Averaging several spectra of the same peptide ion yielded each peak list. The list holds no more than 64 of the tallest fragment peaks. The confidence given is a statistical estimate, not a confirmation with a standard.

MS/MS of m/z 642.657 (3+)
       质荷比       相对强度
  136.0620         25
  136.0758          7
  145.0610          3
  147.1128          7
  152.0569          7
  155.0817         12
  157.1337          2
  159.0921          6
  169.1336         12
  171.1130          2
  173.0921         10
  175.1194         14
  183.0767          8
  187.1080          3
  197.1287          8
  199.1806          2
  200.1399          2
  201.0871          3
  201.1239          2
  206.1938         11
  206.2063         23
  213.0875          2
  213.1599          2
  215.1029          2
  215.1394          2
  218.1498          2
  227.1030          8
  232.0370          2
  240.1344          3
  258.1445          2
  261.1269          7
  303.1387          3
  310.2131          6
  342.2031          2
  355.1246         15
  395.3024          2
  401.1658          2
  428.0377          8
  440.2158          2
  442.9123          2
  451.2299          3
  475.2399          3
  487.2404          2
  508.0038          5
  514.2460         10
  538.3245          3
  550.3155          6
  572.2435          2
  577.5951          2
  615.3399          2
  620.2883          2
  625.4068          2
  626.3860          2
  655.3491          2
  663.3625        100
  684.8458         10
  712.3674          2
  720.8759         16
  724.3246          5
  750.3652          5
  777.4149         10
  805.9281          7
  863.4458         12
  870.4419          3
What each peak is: y1 +R = 175.1194, y9++ = 550.3155, y11++ +PE = 663.3625, y12++ +D = 720.8759, y13++ +L = 777.4149, y14++ +G = 805.9281, y15++ +N(deam) = 863.4458, b2 +EA = 201.0871, y7-NH3 = 870.4419, y12-NH3++ = 712.3674, b2-H2O = 183.0767, b4-H2O = 355.1246, a2 = 173.0921, int GL = 171.1130, int DP = 213.0875, int VL = 213.1599, int PE = 227.1030, int EVL = 342.2031, int N(deam)GLD = 401.1658
Match: EAN(deam)GLDPEVLAEINRER
Confidence: 0.90
PTMs: deamidation on N3; Formula: C80H132N24O31; Matched intensity: 49%; Backbone bonds with an ion: 7 of 16; Taxon: Escherichia coli

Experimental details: Source species: Escherichia coli. Fragmentation was done with HCD.